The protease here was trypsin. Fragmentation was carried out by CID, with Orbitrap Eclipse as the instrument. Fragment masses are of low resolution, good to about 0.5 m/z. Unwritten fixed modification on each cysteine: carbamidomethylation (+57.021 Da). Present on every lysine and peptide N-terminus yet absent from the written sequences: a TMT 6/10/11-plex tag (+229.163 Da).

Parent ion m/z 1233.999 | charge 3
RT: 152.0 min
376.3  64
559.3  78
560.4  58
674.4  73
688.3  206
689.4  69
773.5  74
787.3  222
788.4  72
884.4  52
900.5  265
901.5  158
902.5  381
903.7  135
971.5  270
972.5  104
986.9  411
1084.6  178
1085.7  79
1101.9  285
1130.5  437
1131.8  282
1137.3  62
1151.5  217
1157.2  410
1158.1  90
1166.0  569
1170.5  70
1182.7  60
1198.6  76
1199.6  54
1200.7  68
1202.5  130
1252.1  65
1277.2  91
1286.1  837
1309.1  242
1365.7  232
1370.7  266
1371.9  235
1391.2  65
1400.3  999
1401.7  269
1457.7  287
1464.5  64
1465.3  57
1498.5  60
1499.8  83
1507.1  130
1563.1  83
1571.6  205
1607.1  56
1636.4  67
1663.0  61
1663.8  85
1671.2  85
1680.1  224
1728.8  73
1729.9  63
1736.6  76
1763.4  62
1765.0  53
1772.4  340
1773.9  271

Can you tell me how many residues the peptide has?
Residue count: 30.

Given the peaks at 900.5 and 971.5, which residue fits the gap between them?
Subtraction gives 71.0, which matches the residue mass of alanine (A) (71.0).

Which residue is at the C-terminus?
It is lysine (K).

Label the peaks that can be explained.
y1 = 376.3, y4 = 674.4, y5 = 773.5, y6 = 902.5, y8 = 1130.5, y16^2+ = 986.9, y19^2+ = 1166.0, y21^2+ = 1252.1, y22^2+ = 1309.1, y23^2+ = 1365.7, y25^2+ = 1457.7, y26^2+ = 1507.1, y27^2+ = 1571.6, b3 = 559.3, b4 = 688.3, b5 = 787.3, b6 = 900.5, b7 = 971.5, b8 = 1084.6, b9 = 1198.6, b11 = 1370.7, b14 = 1728.8, b19^2+ = 1151.5, b22^2+ = 1286.1, b29^2+ = 1663.0, y18^2+ or b18^2+ = 1101.9, b4 M+1 = 689.4, b5 M+1 = 788.4, b6 M+1 = 901.5, y6 M+1 = 903.7, b7 M+1 = 972.5, b8 M+1 = 1085.7, b14 M+1 = 1729.9

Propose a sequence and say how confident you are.
* LSEEVLALNGDQTEGIFRVPGDIDEVNALK (confidence 99%)